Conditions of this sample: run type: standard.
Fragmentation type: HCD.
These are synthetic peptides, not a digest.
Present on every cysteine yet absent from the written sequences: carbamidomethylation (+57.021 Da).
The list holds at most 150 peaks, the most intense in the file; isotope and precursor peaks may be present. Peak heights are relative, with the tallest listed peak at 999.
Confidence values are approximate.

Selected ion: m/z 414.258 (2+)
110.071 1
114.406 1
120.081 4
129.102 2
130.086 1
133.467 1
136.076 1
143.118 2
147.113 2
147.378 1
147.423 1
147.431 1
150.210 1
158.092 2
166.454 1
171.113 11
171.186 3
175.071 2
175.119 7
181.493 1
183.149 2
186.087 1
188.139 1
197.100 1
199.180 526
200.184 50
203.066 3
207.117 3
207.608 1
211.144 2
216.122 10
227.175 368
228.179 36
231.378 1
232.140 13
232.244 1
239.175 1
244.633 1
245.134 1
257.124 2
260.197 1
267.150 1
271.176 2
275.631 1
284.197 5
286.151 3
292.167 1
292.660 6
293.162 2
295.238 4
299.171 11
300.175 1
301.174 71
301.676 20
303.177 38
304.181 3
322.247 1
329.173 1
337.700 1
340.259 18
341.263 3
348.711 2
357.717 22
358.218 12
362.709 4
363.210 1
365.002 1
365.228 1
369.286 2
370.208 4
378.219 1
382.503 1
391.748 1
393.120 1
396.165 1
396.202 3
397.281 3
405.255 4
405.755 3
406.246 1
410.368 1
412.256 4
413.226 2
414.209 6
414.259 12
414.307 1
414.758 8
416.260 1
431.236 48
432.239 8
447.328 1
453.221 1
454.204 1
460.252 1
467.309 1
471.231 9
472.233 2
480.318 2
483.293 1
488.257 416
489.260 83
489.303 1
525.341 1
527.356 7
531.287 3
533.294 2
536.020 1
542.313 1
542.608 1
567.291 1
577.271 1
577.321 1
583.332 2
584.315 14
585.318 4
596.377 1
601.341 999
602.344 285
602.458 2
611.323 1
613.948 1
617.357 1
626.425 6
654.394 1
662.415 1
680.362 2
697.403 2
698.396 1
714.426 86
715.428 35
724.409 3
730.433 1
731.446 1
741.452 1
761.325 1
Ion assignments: y1 175.12, y2 232.14, y3 303.18, y4 431.24, y4²⁺ 216.12, y5 488.26, y5²⁺ 244.63, y6 601.34, y6²⁺ 301.17, y7 714.43, y7²⁺ 357.72, b2 227.18, b3 340.26, b4 397.28, b5 525.34, b6 596.38, y1-NH3 158.09, y3-NH3 286.15, y4-H2O 413.23, y4-NH3²⁺ 207.61, y5-NH3 471.23, y6-NH3 584.32, y6-NH3²⁺ 292.66, y7-NH3 697.40, b3-H2O 322.25, a2 199.18, a4 369.29, parent-H2O²⁺ 405.26, parent²⁺ 414.26, internal LG-CO 143.12, internal LG 171.11, internal GQ 186.09, internal GQA 257.12, internal LLG 284.20, internal LGQ 299.17, internal LGQA 370.21, internal LLGQ 412.26, a2 13C 200.18, b2 13C 228.18, y6-NH3²⁺ 13C 293.16, internal LGQ 13C 300.18, y6²⁺ 13C 301.68, y3 13C 304.18, b3 13C 341.26, y7²⁺ 13C 358.22, parent-H2O²⁺ 13C 405.76, parent²⁺ 13C 414.76, y4 13C 432.24, y5-NH3 13C 472.23, y5 13C 489.26, y6-NH3 13C 585.32, y6 13C 602.34, y7 13C 715.43
Possible sequences: {"LLLGQAGR": "99%"}
Modified residues: none | Share of listed intensity explained: 96% | Bonds covered: 7 of 7 | Observed mass: 826.501 Da